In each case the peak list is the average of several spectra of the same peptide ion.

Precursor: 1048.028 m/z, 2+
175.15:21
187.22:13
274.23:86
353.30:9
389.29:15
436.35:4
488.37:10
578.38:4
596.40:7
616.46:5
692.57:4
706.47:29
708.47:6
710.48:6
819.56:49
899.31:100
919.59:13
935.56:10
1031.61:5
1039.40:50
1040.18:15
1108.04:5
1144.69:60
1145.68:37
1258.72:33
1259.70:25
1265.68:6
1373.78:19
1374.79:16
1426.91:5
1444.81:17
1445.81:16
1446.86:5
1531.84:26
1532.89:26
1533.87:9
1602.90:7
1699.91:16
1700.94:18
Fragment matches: 175.15 (y1), 274.23 (y2), 389.29 (y3), 488.37 (y4), 706.47 (y6), 819.56 (y7), 1144.69 (y10), 1258.72 (y11), 1373.78 (y12), 1444.81 (y13), 1531.84 (y14), 1602.90 (y15), 1699.91 (y16), 899.31 (y17 2+), 1426.91 (y13-H2O), 1031.61 (b11-NH3), 1039.40 (precursor-H2O 2+), 1145.68 (y10 isotope), 1374.79 (y12 isotope), 1445.81 (y13 isotope), 1532.89 (y14 isotope), 1700.94 (y16 isotope)
Top candidate: QLGPPASADNPLDLSMVDVR
How sure: 0.99
Modified residues: none | Elemental formula: C89H147N25O31S | Share of listed intensity explained: 82% | Bonds covered: 14 of 19

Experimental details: organism=Zea mays. The fragments were produced by HCD. Fragments were measured at unit resolution, so match them within 0.5 m/z.